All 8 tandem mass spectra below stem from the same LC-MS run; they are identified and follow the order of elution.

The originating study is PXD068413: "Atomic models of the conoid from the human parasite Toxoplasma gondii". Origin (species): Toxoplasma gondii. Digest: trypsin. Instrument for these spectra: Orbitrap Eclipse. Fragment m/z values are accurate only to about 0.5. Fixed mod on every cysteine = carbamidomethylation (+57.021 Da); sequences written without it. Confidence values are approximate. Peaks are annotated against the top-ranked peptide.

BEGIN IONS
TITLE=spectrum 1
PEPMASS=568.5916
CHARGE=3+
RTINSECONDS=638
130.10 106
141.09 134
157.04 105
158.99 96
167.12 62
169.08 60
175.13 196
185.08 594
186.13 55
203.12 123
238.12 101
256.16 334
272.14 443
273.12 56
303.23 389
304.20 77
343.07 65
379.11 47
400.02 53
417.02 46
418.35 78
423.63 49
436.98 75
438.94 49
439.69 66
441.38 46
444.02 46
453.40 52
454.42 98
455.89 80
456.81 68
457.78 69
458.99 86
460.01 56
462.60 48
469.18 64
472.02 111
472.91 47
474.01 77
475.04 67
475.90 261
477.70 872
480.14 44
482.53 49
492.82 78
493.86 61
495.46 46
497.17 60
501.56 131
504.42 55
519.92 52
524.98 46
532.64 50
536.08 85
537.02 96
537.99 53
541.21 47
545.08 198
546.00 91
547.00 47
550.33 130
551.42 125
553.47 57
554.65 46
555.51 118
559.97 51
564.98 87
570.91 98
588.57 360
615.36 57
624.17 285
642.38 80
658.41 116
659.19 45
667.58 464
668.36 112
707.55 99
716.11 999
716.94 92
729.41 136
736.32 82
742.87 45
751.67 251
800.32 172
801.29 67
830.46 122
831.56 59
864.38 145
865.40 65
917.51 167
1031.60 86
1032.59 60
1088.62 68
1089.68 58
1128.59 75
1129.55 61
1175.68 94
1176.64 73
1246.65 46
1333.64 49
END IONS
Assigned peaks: 303.23: y2; 418.35: y3; 642.38: y5; 729.41: y6; 830.46: y7; 917.51: y8; 1031.60: y9; 1088.62: y10; 545.08: y10^2+; 1175.68: y11; 588.57: y11^2+; 1246.65: y12; 624.17: y12^2+; 1333.64: y13; 667.58: y13^2+; 716.11: y14^2+; 477.70: y14^3+; 751.67: y15^2+; 501.56: y15^3+; 203.12: b2; 658.41: y13-H2O^2+; 185.08: b2-H2O; 256.16: b3-H2O; 175.13: y1 or a2; 831.56: y7 M+1; 1032.59: y9 M+1; 1089.68: y10 M+1; 1176.64: y11 M+1
Possible peptides:
  TTAPSASGNSTSSHDQR (0.99)
Formula: C65H106N24O30
Taxon: Toxoplasma gondii

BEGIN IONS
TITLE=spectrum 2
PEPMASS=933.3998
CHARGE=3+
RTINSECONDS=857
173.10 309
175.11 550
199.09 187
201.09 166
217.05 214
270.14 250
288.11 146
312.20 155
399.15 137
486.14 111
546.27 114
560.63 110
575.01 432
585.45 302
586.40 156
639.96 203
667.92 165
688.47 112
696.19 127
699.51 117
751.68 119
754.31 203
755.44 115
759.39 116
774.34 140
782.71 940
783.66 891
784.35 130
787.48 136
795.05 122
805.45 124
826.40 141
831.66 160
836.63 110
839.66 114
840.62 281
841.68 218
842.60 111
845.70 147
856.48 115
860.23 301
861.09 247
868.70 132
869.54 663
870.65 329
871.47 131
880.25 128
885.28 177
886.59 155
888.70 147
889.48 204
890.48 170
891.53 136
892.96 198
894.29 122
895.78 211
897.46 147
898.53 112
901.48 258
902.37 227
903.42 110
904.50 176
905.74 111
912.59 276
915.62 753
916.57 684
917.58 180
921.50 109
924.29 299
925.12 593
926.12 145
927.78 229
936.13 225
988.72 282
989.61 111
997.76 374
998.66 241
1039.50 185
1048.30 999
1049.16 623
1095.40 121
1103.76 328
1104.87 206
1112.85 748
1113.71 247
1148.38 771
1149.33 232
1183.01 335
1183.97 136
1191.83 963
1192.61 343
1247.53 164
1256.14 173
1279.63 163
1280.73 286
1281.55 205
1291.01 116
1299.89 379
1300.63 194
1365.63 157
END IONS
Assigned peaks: 175.11: y1; 546.27: y9^2+; 754.31: y13^2+; 782.71: y14^2+; 840.62: y15^2+; 904.50: y16^2+; 997.76: y18^2+; 1048.30: y19^2+; 1112.85: y20^2+; 1191.83: y22^2+; 1256.14: y23^2+; 1299.89: y24^2+; 201.09: b2; 575.01: b6; 173.10: a2; 288.11: b3 or b6^2+; 486.14: y4-NH3 or b5-H2O; 1148.38: y10 or b22^2+
Possible peptides:
  EASESAETEGQDGTEEGKTEETRGDR (0.99)
Formula: C107H172N34O54
Taxon: Toxoplasma gondii

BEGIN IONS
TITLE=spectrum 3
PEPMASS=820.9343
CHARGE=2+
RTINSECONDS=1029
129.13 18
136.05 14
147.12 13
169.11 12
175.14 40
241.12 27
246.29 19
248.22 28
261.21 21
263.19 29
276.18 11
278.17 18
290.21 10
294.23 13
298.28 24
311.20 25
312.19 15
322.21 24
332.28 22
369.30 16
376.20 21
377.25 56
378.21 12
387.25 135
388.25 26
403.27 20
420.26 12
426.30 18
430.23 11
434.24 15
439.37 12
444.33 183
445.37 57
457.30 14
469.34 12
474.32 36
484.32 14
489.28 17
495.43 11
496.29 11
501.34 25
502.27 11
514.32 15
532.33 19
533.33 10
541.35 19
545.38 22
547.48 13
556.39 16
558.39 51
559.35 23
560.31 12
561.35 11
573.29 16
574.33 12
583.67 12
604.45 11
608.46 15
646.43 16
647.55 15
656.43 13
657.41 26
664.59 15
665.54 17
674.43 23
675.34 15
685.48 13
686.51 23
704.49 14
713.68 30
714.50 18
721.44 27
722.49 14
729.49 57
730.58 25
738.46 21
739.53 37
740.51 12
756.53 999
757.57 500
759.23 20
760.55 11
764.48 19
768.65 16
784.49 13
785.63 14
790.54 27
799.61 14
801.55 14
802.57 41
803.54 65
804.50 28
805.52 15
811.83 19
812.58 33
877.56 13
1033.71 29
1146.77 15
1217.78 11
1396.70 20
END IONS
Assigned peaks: 790.54: y8; 1033.71: y11; 756.53: y16^2+; 387.25: y3-H2O
Possible peptides:
  KSHAALGVSSVGAAEEK (0.99)
Formula: C69H117N21O25
Taxon: Toxoplasma gondii

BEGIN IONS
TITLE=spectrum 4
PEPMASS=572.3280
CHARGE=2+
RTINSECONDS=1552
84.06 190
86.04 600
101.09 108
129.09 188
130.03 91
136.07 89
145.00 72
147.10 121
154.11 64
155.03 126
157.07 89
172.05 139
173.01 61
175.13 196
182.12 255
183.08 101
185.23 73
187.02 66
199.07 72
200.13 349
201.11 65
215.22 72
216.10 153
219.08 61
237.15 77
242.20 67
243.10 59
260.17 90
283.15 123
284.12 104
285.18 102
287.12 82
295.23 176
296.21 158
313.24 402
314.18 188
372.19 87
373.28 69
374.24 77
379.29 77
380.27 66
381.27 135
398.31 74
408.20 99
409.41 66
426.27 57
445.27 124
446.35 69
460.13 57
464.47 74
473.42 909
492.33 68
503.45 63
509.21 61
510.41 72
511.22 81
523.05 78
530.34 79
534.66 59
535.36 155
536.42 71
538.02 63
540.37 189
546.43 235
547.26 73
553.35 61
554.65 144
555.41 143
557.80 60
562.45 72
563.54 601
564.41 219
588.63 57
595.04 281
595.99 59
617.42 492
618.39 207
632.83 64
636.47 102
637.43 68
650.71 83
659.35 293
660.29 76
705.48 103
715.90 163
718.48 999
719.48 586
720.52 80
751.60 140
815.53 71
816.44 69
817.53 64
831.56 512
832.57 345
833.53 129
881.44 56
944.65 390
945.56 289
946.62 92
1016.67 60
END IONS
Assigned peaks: 175.13: y1; 374.24: y3; 445.27: y4; 546.43: y5; 617.42: y6; 718.48: y7; 831.56: y8; 944.65: y9; 200.13: b2; 313.24: b3; 426.27: b4; 182.12: b2-H2O; 295.23: b3-H2O; 510.41: b5-NH3; 101.09: a1; 398.31: a4; 563.54: precursor-H2O^2+; 86.04: imm L/I; 547.26: y5 M+1; 618.39: y6 M+1; 719.48: y7 M+1; 832.57: y8 M+1; 945.56: y9 M+1
Possible peptides:
  QALITATAAQR (0.99)
Formula: C48H86N16O16
Taxon: Toxoplasma gondii

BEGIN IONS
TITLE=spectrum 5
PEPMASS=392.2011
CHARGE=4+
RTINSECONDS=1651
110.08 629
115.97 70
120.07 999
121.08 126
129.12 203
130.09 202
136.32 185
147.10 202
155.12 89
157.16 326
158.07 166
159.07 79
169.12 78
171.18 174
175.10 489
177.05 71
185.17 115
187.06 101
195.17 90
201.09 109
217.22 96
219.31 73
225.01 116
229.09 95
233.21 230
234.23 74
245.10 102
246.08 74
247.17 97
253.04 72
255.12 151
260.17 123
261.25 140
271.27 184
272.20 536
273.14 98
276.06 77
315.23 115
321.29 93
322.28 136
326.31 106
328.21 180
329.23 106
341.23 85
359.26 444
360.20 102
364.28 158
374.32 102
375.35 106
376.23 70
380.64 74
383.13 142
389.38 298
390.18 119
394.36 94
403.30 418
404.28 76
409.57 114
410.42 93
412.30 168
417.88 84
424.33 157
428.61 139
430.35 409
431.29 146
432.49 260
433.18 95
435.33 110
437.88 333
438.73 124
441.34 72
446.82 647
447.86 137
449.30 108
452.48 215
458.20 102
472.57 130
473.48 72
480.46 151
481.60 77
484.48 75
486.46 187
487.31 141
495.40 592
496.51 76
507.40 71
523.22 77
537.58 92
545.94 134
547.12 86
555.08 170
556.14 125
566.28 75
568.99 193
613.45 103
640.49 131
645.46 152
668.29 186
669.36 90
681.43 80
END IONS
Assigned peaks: 175.10: y1; 272.20: y2; 359.26: y3; 430.35: y4; 458.20: b4; 668.29: b6; 403.30: b7^2+; 446.82: b8^2+; 495.40: b9^2+; 568.99: b10^2+; 157.16: y1-H2O; 255.12: y2-NH3; 341.23: y3-H2O; 412.30: y4-H2O; 437.88: b8-H2O^2+; 110.08: imm H; 120.07: imm F; 360.20: y3 M+1; 431.29: y4 M+1; 669.36: b6 M+1
Possible peptides:
  GDREPLHSPFASPR (0.99)
Formula: C68H104N22O21
Taxon: Toxoplasma gondii

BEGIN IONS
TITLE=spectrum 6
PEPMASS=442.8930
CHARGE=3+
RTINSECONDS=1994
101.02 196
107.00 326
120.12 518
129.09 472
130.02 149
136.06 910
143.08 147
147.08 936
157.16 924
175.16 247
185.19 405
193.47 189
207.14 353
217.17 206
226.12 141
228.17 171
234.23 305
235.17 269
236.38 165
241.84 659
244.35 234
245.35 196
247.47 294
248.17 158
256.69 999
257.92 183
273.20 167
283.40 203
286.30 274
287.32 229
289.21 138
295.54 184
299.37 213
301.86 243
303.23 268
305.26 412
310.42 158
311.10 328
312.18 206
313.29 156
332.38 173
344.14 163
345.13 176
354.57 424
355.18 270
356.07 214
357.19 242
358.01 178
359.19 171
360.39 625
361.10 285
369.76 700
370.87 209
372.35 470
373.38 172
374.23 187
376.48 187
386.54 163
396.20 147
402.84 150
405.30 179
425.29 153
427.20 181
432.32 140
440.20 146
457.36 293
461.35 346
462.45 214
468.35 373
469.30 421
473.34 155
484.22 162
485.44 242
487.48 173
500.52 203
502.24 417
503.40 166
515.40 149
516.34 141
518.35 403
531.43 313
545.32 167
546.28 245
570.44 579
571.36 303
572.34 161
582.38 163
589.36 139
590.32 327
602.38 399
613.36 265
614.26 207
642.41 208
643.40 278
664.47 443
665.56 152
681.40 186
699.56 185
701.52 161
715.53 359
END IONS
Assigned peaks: 147.08: y1; 531.43: y5; 602.38: y6; 299.37: b7^2+; 129.09: y1-H2O or b3^2+
Possible peptides:
  QAGGVSPGAAPSAEK (0.90)
Formula: C55H91N17O21
Taxon: Toxoplasma gondii

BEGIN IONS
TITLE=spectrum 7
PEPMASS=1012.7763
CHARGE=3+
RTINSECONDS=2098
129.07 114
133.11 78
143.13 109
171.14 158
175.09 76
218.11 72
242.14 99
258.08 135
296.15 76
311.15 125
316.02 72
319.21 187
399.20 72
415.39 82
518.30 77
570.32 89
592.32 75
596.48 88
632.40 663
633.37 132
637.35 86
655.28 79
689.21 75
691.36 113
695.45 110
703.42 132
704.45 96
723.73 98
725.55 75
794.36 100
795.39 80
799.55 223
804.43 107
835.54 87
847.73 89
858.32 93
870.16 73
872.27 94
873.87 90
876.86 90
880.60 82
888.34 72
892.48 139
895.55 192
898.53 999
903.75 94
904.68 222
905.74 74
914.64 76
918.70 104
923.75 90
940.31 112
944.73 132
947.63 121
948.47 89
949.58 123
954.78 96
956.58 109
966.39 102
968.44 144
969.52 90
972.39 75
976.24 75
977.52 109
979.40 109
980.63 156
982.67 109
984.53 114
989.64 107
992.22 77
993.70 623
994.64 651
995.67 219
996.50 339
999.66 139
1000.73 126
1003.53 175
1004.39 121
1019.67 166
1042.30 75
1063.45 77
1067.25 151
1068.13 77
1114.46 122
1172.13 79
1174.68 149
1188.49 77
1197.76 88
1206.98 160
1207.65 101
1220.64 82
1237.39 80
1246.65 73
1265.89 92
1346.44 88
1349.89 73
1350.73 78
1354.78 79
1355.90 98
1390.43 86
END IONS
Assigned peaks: 218.11: y2; 319.21: y3; 632.40: y6; 703.42: y7; 804.43: y8; 1019.67: y10; 1220.64: y12; 895.55: y17^2+; 993.70: y19^2+; 1067.25: y20^2+; 1188.49: y22^2+; 1354.78: y25^2+; 903.75: y25^3+; 1390.43: y26^2+; 171.14: b2; 835.54: b16-H2O^2+; 1350.73: b26-H2O^2+; 143.13: a2; 633.37: y6 M+1
Possible peptides:
  VASACGDENFPVSESHESNTNTAPSETAK (0.99)
Formula: C123H190N36O52S
Taxon: Toxoplasma gondii

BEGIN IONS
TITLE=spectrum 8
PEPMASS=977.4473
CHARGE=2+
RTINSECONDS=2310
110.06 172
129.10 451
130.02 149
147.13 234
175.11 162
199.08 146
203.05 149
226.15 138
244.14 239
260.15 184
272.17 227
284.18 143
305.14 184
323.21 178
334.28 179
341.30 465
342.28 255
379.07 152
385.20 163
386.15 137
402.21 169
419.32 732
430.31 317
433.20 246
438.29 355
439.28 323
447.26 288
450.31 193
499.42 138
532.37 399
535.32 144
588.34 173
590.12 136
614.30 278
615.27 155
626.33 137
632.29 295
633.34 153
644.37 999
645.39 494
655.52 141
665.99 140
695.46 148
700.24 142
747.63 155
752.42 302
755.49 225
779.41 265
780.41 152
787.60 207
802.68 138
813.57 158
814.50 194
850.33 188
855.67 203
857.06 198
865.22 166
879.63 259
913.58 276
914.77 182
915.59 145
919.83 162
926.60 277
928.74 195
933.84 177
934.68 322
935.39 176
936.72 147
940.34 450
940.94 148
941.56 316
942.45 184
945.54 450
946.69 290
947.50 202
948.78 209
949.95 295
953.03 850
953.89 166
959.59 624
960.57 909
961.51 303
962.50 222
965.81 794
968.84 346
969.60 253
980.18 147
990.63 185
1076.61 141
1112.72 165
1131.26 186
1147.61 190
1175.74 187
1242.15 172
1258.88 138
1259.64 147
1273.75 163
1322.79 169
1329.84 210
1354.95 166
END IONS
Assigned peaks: 147.13: y1; 260.15: y2; 644.37: y6; 990.63: y9; 1175.74: y11; 588.34: y11^2+; 1322.79: y12; 203.05: b2; 433.20: b4; 632.29: b6; 779.41: b7; 129.10: y1-H2O; 626.33: y6-H2O; 614.30: b6-H2O; 175.11: a2; 968.84: precursor-H2O^2+; 633.34: b6 M+1; 645.39: y6 M+1; 780.41: b7 M+1
Possible peptides:
  DSDDKAFNAAM(ox)QPGTELK (0.99)
Formula: C81H128N22O32S
Taxon: Toxoplasma gondii